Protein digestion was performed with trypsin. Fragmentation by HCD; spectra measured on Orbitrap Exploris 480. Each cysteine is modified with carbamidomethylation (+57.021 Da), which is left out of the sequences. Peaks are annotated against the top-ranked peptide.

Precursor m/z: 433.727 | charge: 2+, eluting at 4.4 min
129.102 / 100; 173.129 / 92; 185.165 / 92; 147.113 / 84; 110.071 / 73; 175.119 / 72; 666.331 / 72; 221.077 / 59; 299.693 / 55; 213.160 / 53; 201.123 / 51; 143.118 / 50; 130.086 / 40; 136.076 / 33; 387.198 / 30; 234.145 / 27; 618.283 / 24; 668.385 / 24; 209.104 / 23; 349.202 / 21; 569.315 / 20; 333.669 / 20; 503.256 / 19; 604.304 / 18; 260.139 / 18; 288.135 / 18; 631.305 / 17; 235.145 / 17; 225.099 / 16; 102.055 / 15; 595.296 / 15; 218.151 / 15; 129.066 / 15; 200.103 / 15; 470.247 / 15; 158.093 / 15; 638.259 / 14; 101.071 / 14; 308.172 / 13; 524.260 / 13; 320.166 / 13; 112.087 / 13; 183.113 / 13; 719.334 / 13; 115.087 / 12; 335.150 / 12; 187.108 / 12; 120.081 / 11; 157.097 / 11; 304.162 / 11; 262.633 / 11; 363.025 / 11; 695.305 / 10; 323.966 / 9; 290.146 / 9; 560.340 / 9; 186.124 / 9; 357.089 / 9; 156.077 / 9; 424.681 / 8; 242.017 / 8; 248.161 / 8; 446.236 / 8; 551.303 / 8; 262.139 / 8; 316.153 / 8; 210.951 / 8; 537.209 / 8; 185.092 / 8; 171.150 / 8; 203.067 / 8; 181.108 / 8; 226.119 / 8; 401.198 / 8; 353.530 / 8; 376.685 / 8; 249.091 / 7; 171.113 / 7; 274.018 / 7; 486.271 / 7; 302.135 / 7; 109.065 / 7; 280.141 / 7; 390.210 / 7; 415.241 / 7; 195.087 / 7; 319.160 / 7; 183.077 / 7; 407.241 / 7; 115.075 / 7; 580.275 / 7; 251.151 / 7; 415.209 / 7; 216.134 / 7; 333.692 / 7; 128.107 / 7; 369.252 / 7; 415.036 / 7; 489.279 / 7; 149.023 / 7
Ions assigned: {"175.119": "y1 +R", "290.146": "y2 +D", "387.198": "y3 +P", "524.260": "y4 +H", "262.633": "y4++", "595.296": "y5 +A", "666.331": "y6 +A", "333.669": "y6++", "201.123": "b2 +TV", "158.093": "y1-NH3", "183.113": "b2-H2O", "173.129": "a2", "280.141": "internal-AAH", "110.071": "H immonium", "112.087": "R-NH3 immonium"}
Match: TVAAHPDR
Match probability: 0.99
Molecular formula: C36H59N13O12; Calculated monoisotopic mass: 865.4406 Da; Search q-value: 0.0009; Precursor neutral mass: 865.439 Da; Order taken from the database: T1-V2